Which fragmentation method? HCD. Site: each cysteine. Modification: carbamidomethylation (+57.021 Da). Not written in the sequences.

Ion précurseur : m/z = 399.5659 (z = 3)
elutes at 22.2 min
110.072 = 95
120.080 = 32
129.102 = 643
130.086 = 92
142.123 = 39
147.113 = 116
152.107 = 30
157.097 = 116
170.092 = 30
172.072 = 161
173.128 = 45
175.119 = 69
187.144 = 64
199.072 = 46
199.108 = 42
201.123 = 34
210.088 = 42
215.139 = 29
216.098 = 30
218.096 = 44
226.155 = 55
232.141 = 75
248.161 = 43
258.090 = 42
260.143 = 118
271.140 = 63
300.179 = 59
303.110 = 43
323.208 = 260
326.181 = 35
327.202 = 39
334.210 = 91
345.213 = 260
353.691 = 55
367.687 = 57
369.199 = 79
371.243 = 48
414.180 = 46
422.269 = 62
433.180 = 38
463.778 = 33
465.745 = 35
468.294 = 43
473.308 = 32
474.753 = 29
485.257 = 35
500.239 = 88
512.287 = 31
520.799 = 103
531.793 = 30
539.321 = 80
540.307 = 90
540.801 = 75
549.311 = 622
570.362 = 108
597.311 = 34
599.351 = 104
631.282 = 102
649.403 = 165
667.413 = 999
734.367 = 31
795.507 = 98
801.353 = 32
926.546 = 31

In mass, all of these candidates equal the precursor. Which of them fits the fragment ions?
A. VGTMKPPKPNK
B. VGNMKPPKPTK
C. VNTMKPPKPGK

Result: B, VGNMKPPKPTK. Matching the b and y ions to the spectrum gives 4 for A, 14 for B and 2 for C.

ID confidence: 99%
Peak identities: 667.413 (y(6)), 129.102 (a(2)), 549.311 (y(10)^2), 345.213 (y(3)), 323.208 (internal-KPP), 649.403 (y(6)-H2O), 172.072 (internal-GN), 260.143 (internal-MK), 157.097 (b(2)), 147.113 (y(1)), 570.362 (y(5)), 520.799 (y(9)^2), 795.507 (y(7)), 130.086 (y(1)-NH3), 334.210 (y(6)^2), 540.307 (y(10)-H2O^2), 540.801 (y(10)-NH3^2), 271.140 (b(3)), 353.691 (b(7)-H2O^2), 226.155 (internal-KP), 303.110 (internal-GNM), 248.161 (y(2)), 199.108 (internal-PT), 327.202 (y(3)-H2O), 463.778 (y(8)^2), 473.308 (y(4)), 926.546 (y(8)), 512.287 (y(9)-NH3^2)